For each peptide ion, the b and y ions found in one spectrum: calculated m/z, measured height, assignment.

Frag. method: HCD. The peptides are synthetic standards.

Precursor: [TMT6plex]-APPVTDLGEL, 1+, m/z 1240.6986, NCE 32
301.21 36 b1+
398.26 11 b2+
594.38 13 b4+
647.32 1 y6+
695.43 6 b5+
810.46 33 b6+
843.45 6 y8+
923.54 9 b7+
940.50 100 y9+
980.56 4 b8+
1109.60 9 b9+

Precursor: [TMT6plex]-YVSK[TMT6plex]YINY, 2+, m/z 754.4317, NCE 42
182.08 2 y1+
296.12 5 y2+
393.23 100 b1+
468.80 43 b4++
492.30 55 b2+
550.33 54 b5++
579.33 31 b3+
606.87 13 b6++
663.89 15 b7++
929.53 5 y5+
1016.56 10 y6+
1099.66 3 b5+
1115.63 8 y7+

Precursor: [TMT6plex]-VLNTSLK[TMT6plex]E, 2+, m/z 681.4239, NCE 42
329.24 48 b1+
442.32 20 b2+
505.32 19 y2+
517.31 100 y7++
556.37 18 b3+
607.90 4 b7++
618.40 7 y3+
657.41 12 b4+
705.43 9 y4+
744.45 12 b5+
806.48 7 y5+
857.53 7 b6+
920.53 10 y6+
1033.61 10 y7+

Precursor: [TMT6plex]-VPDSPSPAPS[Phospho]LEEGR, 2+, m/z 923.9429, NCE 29
175.12 12 y1+
232.14 12 y2+
329.24 100 b1+
361.18 9 y3+
490.23 5 y4+
541.32 56 b3+
603.31 8 y5+
628.35 11 b4+
759.83 4 y14++
812.44 9 b6+
867.36 3 y7+
980.53 16 b8+
1306.57 6 y12+
1518.65 9 y14+

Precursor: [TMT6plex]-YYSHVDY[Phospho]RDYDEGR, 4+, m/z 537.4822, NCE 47
175.12 73 y1+
232.14 58 y2+
361.18 74 y3+
390.70 8 b4++
393.23 100 b1+
476.21 13 y4+
497.75 14 b6++
556.30 67 b2+
577.22 24 y8++
634.73 5 y9++
639.27 17 y5+
643.33 63 b3+
684.27 8 y10++
754.30 15 y6+

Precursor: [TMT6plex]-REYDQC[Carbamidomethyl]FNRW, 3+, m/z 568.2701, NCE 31
193.64 2 b1++
205.10 4 y1+
258.16 6 b2++
339.69 3 b3++
397.21 100 b4++
461.24 5 b5++
475.24 9 y3+
541.25 13 b6++
614.78 5 b7++
622.31 18 y4+
671.81 16 b8++
749.86 2 b9++
782.34 20 y5+
793.40 7 b4+
910.40 54 y6+
1025.43 2 y7+
1188.49 5 y8+

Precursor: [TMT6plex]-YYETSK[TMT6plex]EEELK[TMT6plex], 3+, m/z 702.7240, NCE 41
376.28 61 y1+
393.23 100 b1+
489.36 24 y2+
556.30 19 b2+
615.84 5 b6++
617.38 5 y6++
618.40 16 y3+
660.89 4 y7++
680.36 5 b7++
685.34 27 b3+
711.42 7 y8++
744.88 8 b8++
747.45 15 y4+
775.94 4 y9++
786.39 11 b4+
809.41 11 b9++
857.47 11 y10++
865.95 4 b10++
873.42 8 b5+
876.49 13 y5+
1230.68 7 b6+

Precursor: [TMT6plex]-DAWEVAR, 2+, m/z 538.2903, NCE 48
175.12 100 y1+
246.16 13 y2+
345.20 77 b1+
416.23 84 b2+
474.27 7 y4+
602.31 55 b3+
660.35 4 y5+
731.36 49 b4+
830.42 2 b5+

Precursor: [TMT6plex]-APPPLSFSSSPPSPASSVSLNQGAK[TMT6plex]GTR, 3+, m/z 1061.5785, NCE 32
175.12 8 y1+
301.21 72 b1+
333.19 6 y3+
381.25 1 y5++
398.26 16 b2+
409.76 2 y6++
473.79 2 y7++
495.31 1 b3+
530.81 3 y8++
587.35 3 y9++
630.86 7 y10++
680.40 2 y11++
705.45 10 b5+
723.91 3 y12++
767.43 4 y13++
792.48 11 b6+
802.95 1 y14++
818.50 4 y6+
851.48 23 y15++
894.99 6 y16++
939.55 4 b7+
943.52 11 y17++
946.56 3 y7+
992.04 100 y18++
1026.58 6 b8+
1035.56 11 y19++
1079.08 4 y20++
1113.61 8 b9+
1122.59 8 y21++
1173.69 3 y9+
1196.13 4 y22++
1200.65 22 b10+
1239.64 4 y23++
1260.72 9 y10+
1344.71 7 y25++
1359.79 2 y11+
1393.24 7 y26++
1441.76 19 y27++
1446.82 2 y12+
1481.78 2 b13+
1504.81 1 b27++
1533.85 2 y13+
1604.89 1 y14+
1701.94 6 y15+
1886.03 3 y17+

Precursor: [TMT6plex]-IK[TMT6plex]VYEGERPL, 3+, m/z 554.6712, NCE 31
132.10 9 y1+
229.15 79 y2+
343.25 19 b1+
350.76 29 b2++
385.26 22 y3+
400.29 47 b3++
481.83 38 b4++
514.30 16 y4+
546.35 100 b5++
571.32 43 y5+
574.86 28 b6++
639.38 60 b7++
660.38 52 y9++
700.36 19 y6+
717.43 43 b8++
863.43 17 y7+
962.49 9 y8+

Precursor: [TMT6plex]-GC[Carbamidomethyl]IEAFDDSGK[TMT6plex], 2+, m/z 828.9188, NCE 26
287.19 9 b1+
376.28 11 y1+
433.30 11 y2+
447.22 18 b2+
520.33 100 y3+
560.31 21 b3+
635.36 60 y4+
689.35 42 b4+
750.38 25 y5+
760.39 26 b5+
897.45 23 y6+
907.45 17 b6+
968.49 35 y7+
1022.48 48 b7+
1097.53 21 y8+
1137.51 68 b8+
1210.62 10 y9+
1224.54 6 b9+
1370.65 5 y10+